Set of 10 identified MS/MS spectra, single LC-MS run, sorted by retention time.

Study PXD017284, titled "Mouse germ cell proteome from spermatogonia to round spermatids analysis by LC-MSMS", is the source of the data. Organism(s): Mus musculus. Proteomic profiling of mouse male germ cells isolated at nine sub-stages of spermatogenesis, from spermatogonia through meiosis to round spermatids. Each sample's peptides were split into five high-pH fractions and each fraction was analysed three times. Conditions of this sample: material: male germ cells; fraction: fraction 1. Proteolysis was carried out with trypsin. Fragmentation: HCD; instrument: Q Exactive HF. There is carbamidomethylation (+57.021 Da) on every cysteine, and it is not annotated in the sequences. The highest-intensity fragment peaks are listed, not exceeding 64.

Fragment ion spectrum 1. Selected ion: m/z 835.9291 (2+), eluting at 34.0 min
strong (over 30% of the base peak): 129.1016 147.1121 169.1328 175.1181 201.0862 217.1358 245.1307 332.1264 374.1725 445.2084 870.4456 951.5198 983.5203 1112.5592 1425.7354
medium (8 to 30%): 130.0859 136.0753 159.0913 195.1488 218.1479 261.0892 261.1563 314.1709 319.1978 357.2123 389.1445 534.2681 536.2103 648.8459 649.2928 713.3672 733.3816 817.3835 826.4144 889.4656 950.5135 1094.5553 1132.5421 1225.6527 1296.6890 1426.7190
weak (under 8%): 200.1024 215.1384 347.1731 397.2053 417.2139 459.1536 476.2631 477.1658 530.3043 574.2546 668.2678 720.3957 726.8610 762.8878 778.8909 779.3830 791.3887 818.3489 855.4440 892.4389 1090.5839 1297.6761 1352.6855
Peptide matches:
1. IMEAIELHREETAK isolated at M+1 (0.99)
Modifications: none | Matched intensity: 61% | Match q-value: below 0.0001 | From protein: WD repeat-containing protein 3 (Wdr3, Q8BHB4) | Position in protein: 759-772
Marked peaks: 129.10: y1-18, 130.09: y1-17, 147.11: y1, 201.09: internal EA, 217.14: a2, 218.15: y2, 245.13: b2, 261.09: internal ME, 314.17: internal EAI, 319.20: y3, 332.13: internal MEA, 374.17: b3, 417.21: a4, 445.21: b4, 648.85: y11(2+), 713.37: y12(2+), 726.86: b12(2+), 733.38: y6, 778.89: y13(2+), 826.41: precursor-18(2+), 870.45: y7, 983.52: y8, 1094.56: y9-18, 1112.56: y9, 1225.65: y10, 1296.69: y11, 1425.74: y12

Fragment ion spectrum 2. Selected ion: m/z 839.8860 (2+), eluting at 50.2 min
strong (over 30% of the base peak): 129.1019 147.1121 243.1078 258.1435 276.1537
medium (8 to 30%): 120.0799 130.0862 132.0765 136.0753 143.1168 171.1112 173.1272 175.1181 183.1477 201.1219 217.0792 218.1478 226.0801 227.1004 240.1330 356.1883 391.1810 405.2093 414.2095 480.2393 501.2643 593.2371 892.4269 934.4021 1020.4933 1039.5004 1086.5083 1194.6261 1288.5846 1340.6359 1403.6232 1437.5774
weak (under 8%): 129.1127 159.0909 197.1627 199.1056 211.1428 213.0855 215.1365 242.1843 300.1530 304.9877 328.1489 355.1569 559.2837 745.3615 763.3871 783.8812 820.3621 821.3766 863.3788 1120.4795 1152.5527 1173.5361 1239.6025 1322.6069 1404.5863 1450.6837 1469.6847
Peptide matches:
1. KLGEMWNNLSDN(deam)EK (0.99)
Modifications: deamidation on N12 | Matched intensity: 45% | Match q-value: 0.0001 | From protein: High mobility group protein B3 (Hmgb3, O54879) | Position in protein: 126-139
Marked peaks: 129.10: y1-18, 130.09: y1-17, 147.11: y1, 159.09: W immonium, 242.18: b2, 258.14: y2-18, 276.15: y2, 300.15: internal LGE, 391.18: y3, 559.28: b5, 593.24: y5, 745.36: b6, 820.36: y7, 934.40: y8, 1120.48: y9, 1288.58: b11, 1403.62: b12, 1437.58: y12

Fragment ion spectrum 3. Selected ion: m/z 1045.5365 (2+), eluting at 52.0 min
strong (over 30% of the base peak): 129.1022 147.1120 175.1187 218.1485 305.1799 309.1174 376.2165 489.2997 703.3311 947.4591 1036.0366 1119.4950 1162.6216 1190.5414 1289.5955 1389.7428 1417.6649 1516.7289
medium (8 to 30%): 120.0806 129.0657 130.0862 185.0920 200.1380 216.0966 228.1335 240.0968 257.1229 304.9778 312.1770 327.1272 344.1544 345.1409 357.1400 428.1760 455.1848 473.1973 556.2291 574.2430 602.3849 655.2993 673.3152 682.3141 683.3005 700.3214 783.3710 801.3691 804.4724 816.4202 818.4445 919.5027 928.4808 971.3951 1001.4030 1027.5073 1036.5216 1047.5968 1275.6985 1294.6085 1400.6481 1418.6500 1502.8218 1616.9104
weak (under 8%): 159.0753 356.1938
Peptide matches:
1. ESQQNLNIDKDTTLLASAK isolated at M+1 (0.99)
Modifications: none | Matched intensity: 48% | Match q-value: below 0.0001 | From protein: Hyaluronan mediated motility receptor (Hmmr, Q00547) | Position in protein: 49-67
Marked peaks: 129.10: y1-18, 130.09: y1-17, 147.11: y1, 159.08: internal AS, 200.14: y2-18, 216.10: internal SQ, 218.15: y2, 228.13: internal NL, 257.12: internal QQ, 305.18: y3, 327.13: b3-18, 344.15: internal SQQ, 345.14: b3, 376.22: y4, 455.18: b4-18, 473.20: b4, 489.30: y5, 602.38: y6, 682.31: b6-18, 683.30: b6-17, 700.32: b6, 804.47: y8, 919.50: y9, 928.48: y17-17(2+), 1036.04: precursor-18(2+), 1036.52: precursor-17(2+), 1047.60: y10, 1162.62: y11, 1275.70: y12, 1389.74: y13, 1502.82: y14

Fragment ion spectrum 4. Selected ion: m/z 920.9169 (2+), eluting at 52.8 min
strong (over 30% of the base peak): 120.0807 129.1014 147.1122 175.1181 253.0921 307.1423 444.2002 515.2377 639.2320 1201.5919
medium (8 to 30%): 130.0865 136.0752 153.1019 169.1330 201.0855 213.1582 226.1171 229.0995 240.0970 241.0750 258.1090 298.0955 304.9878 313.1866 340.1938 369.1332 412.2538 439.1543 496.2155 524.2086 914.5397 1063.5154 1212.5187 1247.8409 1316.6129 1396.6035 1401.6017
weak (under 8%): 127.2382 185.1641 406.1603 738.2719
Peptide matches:
1. AEGEHDPVTEFIAHCK isolated at M+1 (0.99)
Modifications: only the fixed ones | Matched intensity: 72% | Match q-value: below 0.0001 | From protein: Negative elongation factor D (Nelfcd, Q922L6) | Position in protein: 569-584
Marked peaks: 120.08: F immonium, 129.10: y1-18, 130.09: y1-17, 147.11: y1, 201.09: b2, 240.10: b3-18, 253.09: internal HD, 258.11: b3, 298.10: internal HC, 307.14: y2, 369.13: b4-18, 439.15: internal GEHD, 444.20: y3, 496.22: a5, 515.24: y4, 524.21: b5, 639.23: b6, 1201.59: y10, 1212.52: b11, 1316.61: y11

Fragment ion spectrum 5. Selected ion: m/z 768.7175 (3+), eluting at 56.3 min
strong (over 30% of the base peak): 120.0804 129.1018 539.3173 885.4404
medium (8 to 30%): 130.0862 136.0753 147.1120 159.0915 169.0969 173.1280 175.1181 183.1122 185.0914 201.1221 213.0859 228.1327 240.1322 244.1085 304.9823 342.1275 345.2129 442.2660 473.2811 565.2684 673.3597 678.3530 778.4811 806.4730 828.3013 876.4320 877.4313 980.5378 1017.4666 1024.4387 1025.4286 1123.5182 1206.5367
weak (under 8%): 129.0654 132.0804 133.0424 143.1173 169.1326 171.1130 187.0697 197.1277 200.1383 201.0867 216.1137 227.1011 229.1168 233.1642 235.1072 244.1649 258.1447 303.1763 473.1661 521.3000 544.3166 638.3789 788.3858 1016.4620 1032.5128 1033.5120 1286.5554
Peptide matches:
1. MPDEPEEPVVTVSSPAVPPPTK isolated at M+1 (0.99)
Modifications: none | Matched intensity: 39% | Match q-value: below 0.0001 | From protein: Bromodomain-containing protein 4 (Brd4, Q9ESU6) | Position in protein: 458-479
Marked peaks: 129.10: y1-18, 130.09: y1-17, 147.11: y1, 342.13: internal PDE, 345.21: y3, 442.27: y4, 473.17: b4, 521.30: y5-18, 539.32: y5, 638.38: y6, 806.47: y8, 828.30: b7, 980.54: y10, 1024.44: b9, 1206.54: b11-18

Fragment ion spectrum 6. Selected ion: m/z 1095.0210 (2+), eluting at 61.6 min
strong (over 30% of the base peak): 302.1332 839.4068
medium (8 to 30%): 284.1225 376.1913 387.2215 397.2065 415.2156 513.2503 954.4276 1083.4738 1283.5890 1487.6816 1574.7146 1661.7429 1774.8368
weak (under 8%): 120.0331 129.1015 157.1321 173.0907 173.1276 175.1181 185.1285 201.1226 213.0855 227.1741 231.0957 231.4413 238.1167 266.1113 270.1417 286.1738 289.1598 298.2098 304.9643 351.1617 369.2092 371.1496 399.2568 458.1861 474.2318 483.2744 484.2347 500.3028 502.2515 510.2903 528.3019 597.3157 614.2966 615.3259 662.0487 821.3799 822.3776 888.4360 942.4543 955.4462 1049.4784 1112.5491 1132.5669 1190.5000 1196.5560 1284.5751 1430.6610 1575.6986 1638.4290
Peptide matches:
1. ETALLSSGFSLEDPQTHSNR (0.99)
Modifications: none | Matched intensity: 84% | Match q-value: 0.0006 | From protein: Heat shock protein HSP 90-beta (Hsp90ab1, P11499) | Position in protein: 660-679
Marked peaks: 157.13: internal AL-28, 173.09: internal TA, 173.13: internal LS-28, 175.12: y1, 185.13: internal AL, 201.12: internal LS, 213.09: b2-18, 227.17: internal LL, 231.10: b2, 284.12: b3-18, 286.17: internal TAL, 289.16: y2, 298.21: internal ALL, 302.13: b3, 376.19: y3, 387.22: a4, 397.21: b4-18, 399.26: internal TALL, 415.22: b4, 500.30: a5, 510.29: b5-18, 513.25: y4, 528.30: b5, 597.32: b6-18, 614.30: y5, 615.33: b6, 822.38: y7-17, 839.41: y7, 888.44: b9-18, 954.43: y8, 1083.47: y9, 1196.56: y10, 1283.59: y11, 1430.66: y12, 1487.68: y13, 1574.71: y14, 1661.74: y15, 1774.84: y16

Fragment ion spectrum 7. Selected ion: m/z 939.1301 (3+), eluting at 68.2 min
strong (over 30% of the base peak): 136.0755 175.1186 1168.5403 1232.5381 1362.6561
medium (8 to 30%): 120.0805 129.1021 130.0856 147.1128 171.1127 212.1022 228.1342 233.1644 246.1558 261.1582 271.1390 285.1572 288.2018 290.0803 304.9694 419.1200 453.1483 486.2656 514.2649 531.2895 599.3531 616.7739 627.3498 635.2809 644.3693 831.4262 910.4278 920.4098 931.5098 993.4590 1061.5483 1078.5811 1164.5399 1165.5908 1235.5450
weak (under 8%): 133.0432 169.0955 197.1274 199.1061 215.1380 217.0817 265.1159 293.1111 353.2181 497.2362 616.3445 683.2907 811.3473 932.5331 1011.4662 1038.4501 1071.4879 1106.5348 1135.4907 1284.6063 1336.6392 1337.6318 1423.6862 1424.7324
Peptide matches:
1. SESEHLQVTIGATVPTGFEQTAAGEVR isolated at M+1 (0.90)
Modifications: none | Matched intensity: 25% | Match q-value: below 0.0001 | From protein: tRNA (guanine(6)-N(2))-methyltransferase THUMP3 (Thumpd3, P97770) | Position in protein: 33-59
Marked peaks: 120.08: F immonium, 175.12: y1, 217.08: b2, 497.24: b9-18(2+), 514.26: y5-17, 531.29: y5, 683.29: b6, 811.35: b7, 831.43: y8, 910.43: b8, 993.46: b9-18, 1011.47: b9, 1106.53: b10-18, 1164.54: b11-17, 1336.64: b13-17, 1337.63: b13-17 13C, 1362.66: y13

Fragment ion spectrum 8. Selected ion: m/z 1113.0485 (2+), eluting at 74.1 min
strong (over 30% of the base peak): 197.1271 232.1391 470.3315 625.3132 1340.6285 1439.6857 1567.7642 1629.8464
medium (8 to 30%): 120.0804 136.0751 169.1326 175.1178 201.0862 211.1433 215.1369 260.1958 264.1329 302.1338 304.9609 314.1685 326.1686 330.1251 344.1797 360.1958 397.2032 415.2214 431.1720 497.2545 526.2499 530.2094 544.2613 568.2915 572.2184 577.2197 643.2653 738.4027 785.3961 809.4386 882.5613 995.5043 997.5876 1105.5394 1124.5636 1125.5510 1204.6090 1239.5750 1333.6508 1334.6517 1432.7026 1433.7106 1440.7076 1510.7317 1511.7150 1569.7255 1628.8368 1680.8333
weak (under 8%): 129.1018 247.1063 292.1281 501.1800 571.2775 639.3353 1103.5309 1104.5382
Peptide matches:
1. LTEAELGAVTDEWALGAHQGR isolated at M+1 (0.99)
Modifications: none | Matched intensity: 55% | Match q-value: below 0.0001 | From protein: Coiled-coil domain-containing protein 117 (Ccdc117, Q6PB51) | Position in protein: 86-106
Marked peaks: 175.12: y1, 197.13: b2-18, 201.09: internal EA, 215.14: b2, 232.14: y2, 302.13: internal TEA, 314.17: internal AEL, 326.17: b3-18, 330.13: internal EAE, 344.18: b3, 360.20: y3, 397.20: b4-18, 415.22: b4, 431.17: internal TEAE, 497.25: y4, 526.25: b5-18, 544.26: b5, 568.29: y5, 625.31: y6, 639.34: b6-18, 738.40: y7, 785.40: b8, 809.44: y8, 995.50: y9, 1103.53: precursor-18(2+), 1124.56: y10, 1239.58: y11, 1340.63: y12, 1439.69: y13, 1510.73: y14, 1567.76: y15, 1680.83: y16

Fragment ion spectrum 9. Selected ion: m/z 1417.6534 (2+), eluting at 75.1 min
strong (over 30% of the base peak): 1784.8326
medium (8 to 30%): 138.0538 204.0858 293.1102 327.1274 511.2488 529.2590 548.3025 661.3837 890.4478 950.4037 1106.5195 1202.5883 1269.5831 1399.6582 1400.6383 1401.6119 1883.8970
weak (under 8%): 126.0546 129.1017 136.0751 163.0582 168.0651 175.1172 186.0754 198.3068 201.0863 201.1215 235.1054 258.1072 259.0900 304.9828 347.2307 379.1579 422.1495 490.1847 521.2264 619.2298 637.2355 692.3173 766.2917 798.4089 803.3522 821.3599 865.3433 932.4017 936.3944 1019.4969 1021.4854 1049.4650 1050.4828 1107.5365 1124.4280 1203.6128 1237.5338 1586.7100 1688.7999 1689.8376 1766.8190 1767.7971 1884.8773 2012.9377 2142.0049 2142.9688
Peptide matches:
1. LAEGSAYEEVPTSVMYSENDISNSIK isolated at M+1 (0.99)
Modifications: none | Matched intensity: 65% | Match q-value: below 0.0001 | From protein: 1-phosphatidylinositol 4,5-bisphosphate phosphodiesterase gamma-1 (Plcg1, Q62077) | Position in protein: 466-491
Marked peaks: 129.10: y1-18, 136.08: Y immonium, 201.09: internal AE, 201.12: internal IS, 235.11: internal AY, 258.11: internal AEG, 259.09: internal EE, 293.11: internal YE, 347.23: y3, 379.16: internal GSAY, 511.25: b6-18, 529.26: b6, 548.30: y5, 661.38: y6, 692.32: b7, 803.35: b8-18, 821.36: b8, 890.45: y8, 932.40: b9-18, 950.40: b9, 1019.50: y9, 1049.47: b10, 1106.52: y10, 1269.58: y11, 1400.64: y12, 1586.71: y14, 1766.82: y16-18, 1767.80: y16-17, 1784.83: y16, 1883.90: y17, 2012.94: y18, 2142.00: y19

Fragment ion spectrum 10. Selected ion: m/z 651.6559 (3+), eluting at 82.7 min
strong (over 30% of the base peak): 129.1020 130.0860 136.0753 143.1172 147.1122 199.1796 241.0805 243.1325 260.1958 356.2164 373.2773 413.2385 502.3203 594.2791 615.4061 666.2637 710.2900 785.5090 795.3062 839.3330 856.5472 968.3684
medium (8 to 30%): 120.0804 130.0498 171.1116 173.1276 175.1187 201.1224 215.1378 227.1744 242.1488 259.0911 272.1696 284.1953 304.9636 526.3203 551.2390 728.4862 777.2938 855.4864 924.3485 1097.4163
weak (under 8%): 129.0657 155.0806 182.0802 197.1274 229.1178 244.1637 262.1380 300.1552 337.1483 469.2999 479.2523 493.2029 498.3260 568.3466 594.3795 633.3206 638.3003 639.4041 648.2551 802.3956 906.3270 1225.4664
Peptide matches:
1. LLQTDDEEEAGLLELLK with an aluminium ion in place of three protons (+23.958 Da); the site is not settled (0.90)
From protein: Exportin-2 (Cse1l, Q9ERK4) | Position in protein: 252-268
Marked peaks: 129.07: internal AG, 129.10: y1-18, 130.09: y1-17, 143.12: internal GL-28, 147.11: y1, 171.11: internal GL, 199.18: a2, 215.14: internal LE-28, 227.17: b2, 241.08: internal EE-18, 242.15: internal LQ, 243.13: internal LE, 259.09: internal EE, 260.20: y2, 284.20: internal GLL, 356.22: internal LLE, 373.28: y3, 413.24: internal GLLE, 469.30: internal LLEL, 502.32: y4, 615.41: y5, 710.29: b6, 728.49: y6, 785.51: y7, 839.33: b7, 856.55: y8, 968.37: b8, 1097.42: b9, 1225.47: b11